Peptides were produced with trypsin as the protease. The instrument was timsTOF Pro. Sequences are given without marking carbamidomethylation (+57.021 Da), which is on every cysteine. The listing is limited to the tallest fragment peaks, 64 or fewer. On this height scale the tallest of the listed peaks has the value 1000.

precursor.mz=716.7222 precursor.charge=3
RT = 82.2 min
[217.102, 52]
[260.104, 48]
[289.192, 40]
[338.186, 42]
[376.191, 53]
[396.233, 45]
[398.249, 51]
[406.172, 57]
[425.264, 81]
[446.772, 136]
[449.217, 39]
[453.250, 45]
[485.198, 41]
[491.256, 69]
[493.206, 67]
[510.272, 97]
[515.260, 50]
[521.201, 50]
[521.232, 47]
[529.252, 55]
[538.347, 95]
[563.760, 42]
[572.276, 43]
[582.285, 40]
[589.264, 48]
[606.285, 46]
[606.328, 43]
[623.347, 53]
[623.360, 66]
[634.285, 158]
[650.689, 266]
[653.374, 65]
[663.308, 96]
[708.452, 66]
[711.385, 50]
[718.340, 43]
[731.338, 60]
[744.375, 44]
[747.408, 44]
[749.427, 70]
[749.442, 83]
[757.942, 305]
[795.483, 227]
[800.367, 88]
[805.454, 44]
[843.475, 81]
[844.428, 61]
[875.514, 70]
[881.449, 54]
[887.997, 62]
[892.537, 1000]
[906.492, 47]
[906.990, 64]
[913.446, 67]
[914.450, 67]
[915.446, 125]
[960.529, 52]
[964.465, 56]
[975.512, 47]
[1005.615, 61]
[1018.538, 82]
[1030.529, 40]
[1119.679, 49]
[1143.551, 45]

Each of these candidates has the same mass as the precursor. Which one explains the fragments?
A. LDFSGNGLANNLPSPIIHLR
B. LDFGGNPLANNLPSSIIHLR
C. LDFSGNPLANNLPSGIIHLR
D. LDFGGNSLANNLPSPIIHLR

Selected: C, LDFSGNPLANNLPSGIIHLR. Matched b and y ions per candidate: 7 for A, 4 for B, 18 for C and 4 for D.

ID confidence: 99%
Assigned peaks:
ion	m/z
y3	425.26
y4	538.35
y6	708.45
y7	795.48
y7++	398.25
y8	892.54
y8++	446.77
y9	1005.62
y10	1119.68
y14++	757.94
y16++	843.48
y18++	960.53
b3	376.19
b6	634.29
b7	731.34
b8	844.43
b9	915.45
b11	1143.55
y8-NH3	875.51
y14-NH3++	749.43
a6	606.29
internal-FSGN	406.17
internal-PLANN	510.27